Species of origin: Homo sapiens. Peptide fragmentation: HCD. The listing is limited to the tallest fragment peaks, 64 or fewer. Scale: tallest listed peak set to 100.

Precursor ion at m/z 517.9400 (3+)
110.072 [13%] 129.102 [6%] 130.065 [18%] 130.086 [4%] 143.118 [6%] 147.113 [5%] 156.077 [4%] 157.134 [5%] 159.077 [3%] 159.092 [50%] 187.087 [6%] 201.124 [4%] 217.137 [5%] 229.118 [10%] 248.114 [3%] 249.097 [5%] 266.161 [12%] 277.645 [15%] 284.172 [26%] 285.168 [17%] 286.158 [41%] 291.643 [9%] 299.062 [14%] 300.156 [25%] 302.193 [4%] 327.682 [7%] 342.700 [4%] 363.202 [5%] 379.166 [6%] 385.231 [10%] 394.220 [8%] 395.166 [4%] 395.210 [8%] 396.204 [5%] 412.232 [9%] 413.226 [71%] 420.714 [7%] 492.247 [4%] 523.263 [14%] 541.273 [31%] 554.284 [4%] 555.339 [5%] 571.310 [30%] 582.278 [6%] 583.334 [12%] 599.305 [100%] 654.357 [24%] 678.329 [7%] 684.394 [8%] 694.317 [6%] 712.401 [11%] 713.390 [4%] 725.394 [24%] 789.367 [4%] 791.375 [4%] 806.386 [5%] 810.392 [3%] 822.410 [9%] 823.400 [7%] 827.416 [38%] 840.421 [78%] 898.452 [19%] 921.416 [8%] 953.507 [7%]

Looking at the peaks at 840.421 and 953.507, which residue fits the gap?
The observed gap, 113.086, agrees with the residue mass of leucine or isoleucine (L/I), 113.084.

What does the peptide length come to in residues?
A total of 12 residues.

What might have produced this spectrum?
RQQWIDAIEQHK 99%

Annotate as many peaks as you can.
y1 at 147.113 | y2 at 284.172 | y3 at 412.232 | y4 at 541.273 | y5 at 654.357 | y5^2 at 327.682 | y6 at 725.394 | y6^2 at 363.202 | y7 at 840.421 | y7^2 at 420.714 | y8 at 953.507 | b2 at 285.168 | b3 at 413.226 | b4 at 599.305 | b4^2 at 300.156 | b6 at 827.416 | b7 at 898.452 | y1-H2O at 129.102 | y1-NH3 at 130.086 | y2-H2O at 266.161 | y3-H2O at 394.220 | y4-H2O at 523.263 | y7-H2O at 822.410 | y7-NH3 at 823.400 | b4-NH3 at 582.278 | b4-NH3^2 at 291.643 | b6-NH3 at 810.392 | a3 at 385.231 | a4 at 571.310 | internal ID-CO at 201.124 | internal ID at 229.118 | internal EQH at 395.166 | immonium H at 110.072 | immonium W at 159.092

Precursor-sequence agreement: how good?
Calc. m/z 517.9391, error +1.8 ppm.

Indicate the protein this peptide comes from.
Ceramide transfer protein (CERT1, Q9Y5P4), residues 105 to 116.